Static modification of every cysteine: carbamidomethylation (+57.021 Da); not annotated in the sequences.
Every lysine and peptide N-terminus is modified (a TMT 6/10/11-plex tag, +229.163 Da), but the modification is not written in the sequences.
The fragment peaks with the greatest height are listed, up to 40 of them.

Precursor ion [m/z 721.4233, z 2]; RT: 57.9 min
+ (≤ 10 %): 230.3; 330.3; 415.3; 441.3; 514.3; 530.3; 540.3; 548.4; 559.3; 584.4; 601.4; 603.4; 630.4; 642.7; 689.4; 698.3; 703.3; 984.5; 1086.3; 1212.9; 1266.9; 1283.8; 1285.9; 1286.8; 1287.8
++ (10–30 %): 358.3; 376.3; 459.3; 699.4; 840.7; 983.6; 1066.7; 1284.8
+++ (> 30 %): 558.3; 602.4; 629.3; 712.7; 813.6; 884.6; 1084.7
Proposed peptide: QTVAPNPEK
ID confidence: 0.99
Formula: C58[13C]8H110N14[15N]2O19 | Theoretical neutral mass: 1440.8342 Da | Bond coverage: 6 of 8 | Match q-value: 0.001 | Protein: Flagellar protofilament ribbon protein rib74 (PAPYR_6646, A0ABQ8UEV6) | Location: 219-227 | Neutral mass: 1440.832 Da
Fragment ions: a1 = 330.3 | b1 = 358.3 | y1 = 376.3 | b2-H2O = 441.3 | b2 = 459.3 | a3 = 530.3 | b3-H2O = 540.3 | b3 = 558.3 | b3 iso1 = 559.3 | y3-H2O = 584.4 | a4 = 601.4 | y3 = 602.4 | y3 iso1 = 603.4 | b4 = 629.3 | b4 iso1 = 630.4 | y4-NH3 = 699.4 | p-H2O²⁺ = 712.7 | y5 = 813.6 | b6 = 840.7 | y6 = 884.6 | y7 = 983.6 | y7 iso1 = 984.5 | b8 = 1066.7 | y8 = 1084.7

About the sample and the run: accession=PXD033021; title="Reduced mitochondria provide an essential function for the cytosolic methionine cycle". Material from Paratrimastix pyriformis was analysed. Peptides were generated by digestion with trypsin. Fragmentation was carried out by CID, with Orbitrap Fusion as the instrument. The fragment scans are low resolution (about ±0.5 m/z).